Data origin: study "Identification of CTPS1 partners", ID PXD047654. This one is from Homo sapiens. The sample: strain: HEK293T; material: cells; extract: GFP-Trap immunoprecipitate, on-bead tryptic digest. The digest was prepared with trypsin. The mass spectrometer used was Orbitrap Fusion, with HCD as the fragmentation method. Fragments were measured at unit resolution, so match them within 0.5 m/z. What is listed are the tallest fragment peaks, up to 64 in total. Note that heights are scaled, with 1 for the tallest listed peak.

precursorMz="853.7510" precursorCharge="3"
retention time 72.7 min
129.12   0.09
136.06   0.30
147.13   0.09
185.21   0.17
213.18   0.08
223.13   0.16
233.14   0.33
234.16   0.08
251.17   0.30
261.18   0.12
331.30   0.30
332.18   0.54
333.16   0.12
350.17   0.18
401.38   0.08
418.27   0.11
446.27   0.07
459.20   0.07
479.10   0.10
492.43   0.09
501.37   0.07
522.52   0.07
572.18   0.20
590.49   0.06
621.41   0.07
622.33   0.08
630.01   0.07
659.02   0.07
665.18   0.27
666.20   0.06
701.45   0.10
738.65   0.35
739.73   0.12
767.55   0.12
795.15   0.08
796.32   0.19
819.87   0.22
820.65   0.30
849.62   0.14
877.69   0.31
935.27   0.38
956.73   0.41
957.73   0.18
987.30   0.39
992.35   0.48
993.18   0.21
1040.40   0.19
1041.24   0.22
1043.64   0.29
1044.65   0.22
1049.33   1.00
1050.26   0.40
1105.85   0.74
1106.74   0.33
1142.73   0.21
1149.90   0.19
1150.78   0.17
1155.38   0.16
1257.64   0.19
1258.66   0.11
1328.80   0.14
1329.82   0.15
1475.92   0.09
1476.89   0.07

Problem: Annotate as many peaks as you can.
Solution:
147.13 → y1 +K
234.16 → y2 +S
331.30 → y3 +P
418.27 → y4 +S
590.49 → y6 +AT
956.73 → y9 +PLR
479.10 → y9++
1043.64 → y10 +S
522.52 → y10++
1142.73 → y11 +V
572.18 → y11++
1257.64 → y12 +D
1328.80 → y13 +A
665.18 → y13++
1475.92 → y14 +F
738.65 → y14++
819.87 → y15++ +Y
877.69 → y16++ +D
935.27 → y17++ +D
992.35 → y18++ +N
1049.33 → y19++ +N
1105.85 → y20++ +L
1155.38 → y21++ +V
251.17 → b2 +YS
350.17 → b3 +V
129.12 → y1-H2O
401.38 → y4-NH3
501.37 → y5-H2O
233.14 → b2-H2O
332.18 → b3-H2O
446.27 → b4-NH3
223.13 → a2
136.06 → imm(Y)
957.73 → y9 M+1
1044.65 → y10 M+1
1258.66 → y12 M+1
1329.82 → y13 M+1
1476.89 → y14 M+1

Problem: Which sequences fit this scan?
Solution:
  YSVLNNDDYFADVSPLRATSPSK, probability 0.99

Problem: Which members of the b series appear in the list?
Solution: b2 and b3.

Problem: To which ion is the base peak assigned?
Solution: The ion y19++ gives the peak at m/z 1049.33; it corresponds to the last 19 residues (NNDDYFADVSPLRATSPSK), charge 2+.

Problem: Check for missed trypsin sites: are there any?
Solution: Cleavage did not occur after R17; the total is 1.